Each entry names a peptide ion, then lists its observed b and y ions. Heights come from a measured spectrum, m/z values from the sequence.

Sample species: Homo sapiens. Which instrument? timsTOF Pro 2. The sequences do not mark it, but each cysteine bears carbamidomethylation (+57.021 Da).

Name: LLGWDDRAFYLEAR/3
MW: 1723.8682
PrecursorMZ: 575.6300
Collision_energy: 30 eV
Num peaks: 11
488.283 3 y4
513.280 16 y8^2
537.772 40 b9^2
570.793 19 y9^2
585.303 14 b5
628.307 15 y10^2
721.347 17 y11^2
749.857 100 y12^2
798.414 12 y6
806.399 59 y13^2
869.452 15 y7

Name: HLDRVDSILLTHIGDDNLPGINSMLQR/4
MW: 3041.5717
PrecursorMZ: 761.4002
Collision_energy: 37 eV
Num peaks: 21
508.271 100 y9^2
547.302 40 y4
564.813 41 y10^2
634.334 60 y5
700.886 49 b12^2
748.377 63 y6
757.428 49 b13^2
823.406 29 b7
861.461 45 y7
900.966 67 b16^2
918.483 70 y8
957.987 87 b17^2
1014.529 40 b18^2
1015.535 58 y9
1049.574 39 b9
1091.566 28 b20^2
1148.108 13 b21^2
1162.658 30 b10
1263.706 32 b11
1400.765 28 b12
1513.849 7 b13

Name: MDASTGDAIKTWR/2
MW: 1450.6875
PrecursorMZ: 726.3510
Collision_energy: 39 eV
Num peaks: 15
247.075 46 b2
462.246 14 y3
563.213 52 b6
590.341 29 y4
678.240 47 b7
703.425 57 y5
749.277 63 b8
774.462 46 y6
889.489 19 y7
946.510 35 y8
1047.558 37 y9
1091.504 100 b11
1134.590 26 y10
1205.627 42 y11
1320.654 43 y12

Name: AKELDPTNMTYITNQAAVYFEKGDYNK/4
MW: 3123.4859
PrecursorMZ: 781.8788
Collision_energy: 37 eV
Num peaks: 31
378.200 34 b7^2
435.222 53 b8^2
551.266 56 b10^2
557.293 48 b5
582.272 30 y9^2
596.267 17 y5
667.325 100 y11^2
702.843 75 y12^2
724.362 38 y6
755.393 40 b7
766.873 54 y13^2
823.894 52 y14^2
853.405 35 y7
860.914 56 b15^2
869.436 29 b8
874.418 48 y15^2
896.433 42 b16^2
930.960 54 y16^2
981.485 62 b18^2
1000.473 35 y8
1000.477 33 b9
1012.492 39 y17^2
1063.016 39 y18^2
1063.017 54 b19^2
1101.525 35 b10
1128.536 27 y19^2
1163.537 16 y9
1185.557 66 y20^2
1262.605 53 y10
1264.588 13 b11
1404.679 6 y12

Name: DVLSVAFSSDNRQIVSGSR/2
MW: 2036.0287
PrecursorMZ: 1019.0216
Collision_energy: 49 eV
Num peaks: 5
618.357 100 y6
746.416 33 y7
906.457 51 b9
1016.560 27 y9
1021.484 72 b10